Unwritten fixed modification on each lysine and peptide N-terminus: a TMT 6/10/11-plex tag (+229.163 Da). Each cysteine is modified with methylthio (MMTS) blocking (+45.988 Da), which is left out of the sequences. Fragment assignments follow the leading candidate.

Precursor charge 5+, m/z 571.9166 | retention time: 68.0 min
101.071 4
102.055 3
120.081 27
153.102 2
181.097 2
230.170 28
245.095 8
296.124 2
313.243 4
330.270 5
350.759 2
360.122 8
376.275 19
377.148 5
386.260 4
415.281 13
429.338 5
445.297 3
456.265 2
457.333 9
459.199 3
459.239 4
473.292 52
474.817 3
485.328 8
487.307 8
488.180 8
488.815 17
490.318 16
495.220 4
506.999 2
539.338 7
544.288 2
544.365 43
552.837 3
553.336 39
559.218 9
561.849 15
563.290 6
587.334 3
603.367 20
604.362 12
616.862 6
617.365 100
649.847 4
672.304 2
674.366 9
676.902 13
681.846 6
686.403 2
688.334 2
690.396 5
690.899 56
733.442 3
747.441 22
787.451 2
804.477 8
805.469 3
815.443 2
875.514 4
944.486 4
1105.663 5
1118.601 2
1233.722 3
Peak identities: b6++ = 617.365; b7++ = 690.899; y2-NH3 = 473.292; b5++ = 553.336; cleaved tag = 230.170; immonium F = 120.081; b8++ = 747.441; y1 = 376.275; b4++ = 488.815; y2 = 490.318; b3++ = 415.281; y3 = 604.362; y4-NH3 = 674.366; y5 = 804.477; b5 = 1105.663; y6 = 875.514; immonium Q = 101.071; y3-NH3 = 587.334; b6 = 1233.722; immonium E = 102.055; b2++ = 350.759; y5-NH3 = 787.451
Peptide: KIEFEQFLPMMQAISNNK
Match confidence: 0.90
Molecular formula: C121[13C]12H214N27[15N]3O34S2
Precursor error: -8.0 ppm
From protein: Myosin light chain 1/3, skeletal muscle isoform (Myl1, P05977)
Residues: 101-118
Neutral mass: 2854.547 Da
Stretches of unproven order: K1-I2, P9-Q12, I14-S15

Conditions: The sample analysed here came from Mus musculus. Experimental condition: strain: C57BL/6J; material: quadriceps muscle; extract: TiO2 phosphopeptide enrichment (acetyl-lysine flow-through); sex: female; mixed groups: young, aged, aged + Corylin, pooled reference. Digestion protease: trypsin. What were the spectra measured on? Orbitrap Fusion Lumos.